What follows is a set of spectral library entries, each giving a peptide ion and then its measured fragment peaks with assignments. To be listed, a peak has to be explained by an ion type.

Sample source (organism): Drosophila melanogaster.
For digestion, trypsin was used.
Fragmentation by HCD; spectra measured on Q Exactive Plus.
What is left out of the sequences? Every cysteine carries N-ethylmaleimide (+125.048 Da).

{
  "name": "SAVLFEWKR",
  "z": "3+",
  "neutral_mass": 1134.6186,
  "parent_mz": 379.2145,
  "peaks": [[131.082, 100, "a2"], [86.097, 68, "Imm-L/I"], [765.405, 49, "y5"], [439.748, 42, "y6(2+)"], [185.165, 39, "internal-VL-CO"], [159.077, 37, "b2"], [383.206, 34, "y5(2+)"], [618.336, 28, "y4"], [120.081, 26, "Imm-F"], [213.160, 19, "internal-VL"], [233.165, 16, "internal-LF-CO"], [175.119, 13, "y1"], [143.118, 13, "internal-AV-CO"], [878.489, 12, "y6"], [171.113, 8, "internal-AV"], [261.160, 7, "internal-LF"], [524.801, 5, "y8(2+)"], [258.145, 5, "b3"], [249.124, 4, "internal-FE-CO"], [309.672, 4, "y4(2+)"], [277.118, 4, "internal-FE"], [303.214, 3, "y2"]]
}
Reliability: 0.99

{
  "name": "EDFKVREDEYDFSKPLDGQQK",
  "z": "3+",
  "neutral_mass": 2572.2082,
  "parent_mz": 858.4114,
  "peaks": [[785.416, 100, "y7"], [852.408, 39, "precursor-H2O(3+)"], [894.907, 35, "b14(2+)"], [777.054, 34, "y19(3+)"], [460.252, 31, "y4"], [1426.613, 19, "b11"], [1057.491, 19, "b17(2+)"], [574.309, 18, "y10(2+)"], [713.807, 14, "b11(2+)"], [1150.530, 11, "b19(2+) iso1"], [1000.550, 10, "y9"], [216.134, 10, "internal-SK"], [1573.687, 9, "b12"], [913.512, 9, "y8"], [830.860, 9, "b13(2+)"], [886.403, 9, "b14-NH3(2+)"], [1214.055, 8, "b20(2+)"], [1019.481, 8, "b8"], [885.902, 7, "b14-H2O(2+)"], [787.344, 7, "b12(2+)"], [777.876, 6, "y13(2+)"], [1660.714, 6, "b13"], [457.259, 6, "y8(2+)"], [258.145, 6, "y2-NH3"], [1150.030, 6, "b19(2+)"], [815.394, 6, "y20(3+)"], [245.077, 5, "b2"], [713.354, 5, "y12(2+)"], [821.855, 5, "b13-H2O(2+)"]]
}
Reliability: 0.99